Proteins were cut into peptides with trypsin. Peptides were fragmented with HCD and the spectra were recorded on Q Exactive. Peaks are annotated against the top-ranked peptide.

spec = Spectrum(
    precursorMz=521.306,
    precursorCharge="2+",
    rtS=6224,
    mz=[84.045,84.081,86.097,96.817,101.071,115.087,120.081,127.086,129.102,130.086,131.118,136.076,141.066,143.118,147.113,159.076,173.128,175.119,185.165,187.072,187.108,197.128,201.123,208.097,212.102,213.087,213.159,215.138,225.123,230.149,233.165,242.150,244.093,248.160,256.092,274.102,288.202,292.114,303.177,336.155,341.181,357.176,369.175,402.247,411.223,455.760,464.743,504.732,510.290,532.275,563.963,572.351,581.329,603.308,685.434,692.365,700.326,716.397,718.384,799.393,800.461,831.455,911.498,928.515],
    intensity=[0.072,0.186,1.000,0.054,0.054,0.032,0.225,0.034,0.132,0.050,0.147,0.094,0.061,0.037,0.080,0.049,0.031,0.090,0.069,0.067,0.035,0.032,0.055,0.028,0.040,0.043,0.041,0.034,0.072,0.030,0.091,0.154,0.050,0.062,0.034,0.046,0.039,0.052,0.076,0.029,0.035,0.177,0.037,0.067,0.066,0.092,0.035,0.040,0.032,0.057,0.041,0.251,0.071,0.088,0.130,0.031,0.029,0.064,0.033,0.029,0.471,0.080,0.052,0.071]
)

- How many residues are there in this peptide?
  The peptide is 10 residues long.

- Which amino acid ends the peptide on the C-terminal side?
  That is arginine (R).

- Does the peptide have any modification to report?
  No reportable modification.

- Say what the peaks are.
  86.097 (imm L/I); 800.461 (y8); 572.351 (y6); 357.176 (b3); 242.150 (b2); 685.434 (y7); 455.760 (y9-18^2); 175.119 (y1); 303.177 (y3); 84.045 (imm Q-17); 225.123 (b2-17); 928.515 (y9); 185.165 (LV-28 internal); 402.247 (y4); 101.071 (imm Q); 911.498 (y9-17); 244.093 (QD internal); 213.159 (LV internal)

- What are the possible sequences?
  IQDIGLVGAR (99%)

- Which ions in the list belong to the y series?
  y1, y3, y4, y6, y7, y8 and y9.

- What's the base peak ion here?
  The peak at m/z 86.097 belongs to imm L/I, i.e. the immonium ion of leucine or isoleucine.

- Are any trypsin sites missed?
  Count: 0.

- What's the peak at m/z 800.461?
  That peak, m/z 800.461, is y8: the last 8 residues (DIGLVGAR), charge 1+.